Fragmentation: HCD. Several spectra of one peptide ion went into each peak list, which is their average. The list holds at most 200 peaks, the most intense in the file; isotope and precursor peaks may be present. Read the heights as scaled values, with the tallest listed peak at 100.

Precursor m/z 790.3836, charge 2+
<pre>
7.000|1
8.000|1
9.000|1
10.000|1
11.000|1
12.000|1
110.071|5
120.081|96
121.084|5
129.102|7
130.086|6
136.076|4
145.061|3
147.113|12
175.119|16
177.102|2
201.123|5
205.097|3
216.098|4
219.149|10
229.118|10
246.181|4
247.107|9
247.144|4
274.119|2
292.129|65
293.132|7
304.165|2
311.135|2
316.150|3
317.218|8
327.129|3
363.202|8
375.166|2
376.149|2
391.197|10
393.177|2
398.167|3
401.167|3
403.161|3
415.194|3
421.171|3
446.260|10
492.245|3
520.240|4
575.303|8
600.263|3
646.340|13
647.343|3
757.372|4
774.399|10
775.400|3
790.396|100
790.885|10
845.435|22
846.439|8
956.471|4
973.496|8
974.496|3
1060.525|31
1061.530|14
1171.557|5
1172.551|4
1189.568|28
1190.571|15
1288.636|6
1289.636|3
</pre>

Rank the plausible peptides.
SGFVESQAQAEEAVK
Est. probability: 0.99
Other possibilities: none

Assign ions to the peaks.
120.08: Imm-F
121.08: Imm-F+i
129.10: y1-18
130.09: y1-17
145.06: b2
147.11: y1
177.10: int GF-28
201.12: int VE-28
205.10: int GF
216.10: int SQ
219.15: int FV-28
229.12: int VE
246.18: y2
247.14: int FV
274.12: b3-18
292.13: b3
293.13: b3+i
304.17: int GFV
316.15: int VES
317.22: y3
363.20: a4
391.20: b4
401.17: int AEEA
415.19: int SQAQ
446.26: y4
492.25: a5
520.24: b5
575.30: y5
646.34: y6
647.34: y6+i
757.37: y7-17
774.40: y7
775.40: y7+i
845.44: y8
846.44: y8+i
956.47: y9-17
973.50: y9
974.50: y9+i
1060.53: y10
1061.53: y10+i
1171.56: y11-18
1172.55: y11-18+i
1189.57: y11
1190.57: y11+i
1288.64: y12
1289.64: y12+i

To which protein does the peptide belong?
Osmotically-inducible protein Y (osmY, P0AFH8), residues 90 to 104.

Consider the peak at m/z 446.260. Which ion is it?
The peak at m/z 446.260 belongs to y4, i.e. the last 4 residues (EAVK), charge 1+.